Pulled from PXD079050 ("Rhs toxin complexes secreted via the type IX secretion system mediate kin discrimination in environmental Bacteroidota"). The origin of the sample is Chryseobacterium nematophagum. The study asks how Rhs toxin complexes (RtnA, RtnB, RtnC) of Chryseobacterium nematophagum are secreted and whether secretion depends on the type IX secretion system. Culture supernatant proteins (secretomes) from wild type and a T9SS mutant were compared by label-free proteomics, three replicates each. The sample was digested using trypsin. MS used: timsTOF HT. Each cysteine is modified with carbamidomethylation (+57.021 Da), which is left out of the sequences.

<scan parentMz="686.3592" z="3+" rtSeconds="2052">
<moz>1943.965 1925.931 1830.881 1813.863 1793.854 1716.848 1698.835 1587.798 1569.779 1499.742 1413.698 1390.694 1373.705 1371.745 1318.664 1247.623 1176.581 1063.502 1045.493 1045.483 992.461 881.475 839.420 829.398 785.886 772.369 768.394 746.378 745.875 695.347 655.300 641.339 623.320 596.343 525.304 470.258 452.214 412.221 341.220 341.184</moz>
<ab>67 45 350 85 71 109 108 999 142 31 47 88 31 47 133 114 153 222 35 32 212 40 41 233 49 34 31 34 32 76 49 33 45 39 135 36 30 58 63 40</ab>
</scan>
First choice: IINEPTAAALAYGMDKNHK
Estimated confidence: 0.99
Theoretical neutral mass: 2056.0412 Da
Protein's organism: Chryseobacterium nematophagum
Observed mass: 2056.056 Da
Order not fixed by the main ion series: D15-K19
Annotated peaks: 641.339: y5; 772.369: y6; 829.398: y7; 992.461: y8; 1063.502: y9; 1176.581: y10; 1247.623: y11; 1318.664: y12; 695.347: y13++; 745.875: y14++; 1587.798: y15; 1716.848: y16; 1830.881: y17; 1943.965: y18; 341.220: b3; 470.258: b4; 881.475: b9; 623.320: y5-H2O; 1045.493: y9-H2O; 1569.779: y15-H2O; 785.886: y15-NH3++; 1698.835: y16-H2O; 1813.863: y17-NH3; 1925.931: y18-H2O; 341.184: int(PTAA); 412.221: int(PTAAA); 525.304: int(PTAAAL); 746.378: y14++ isotope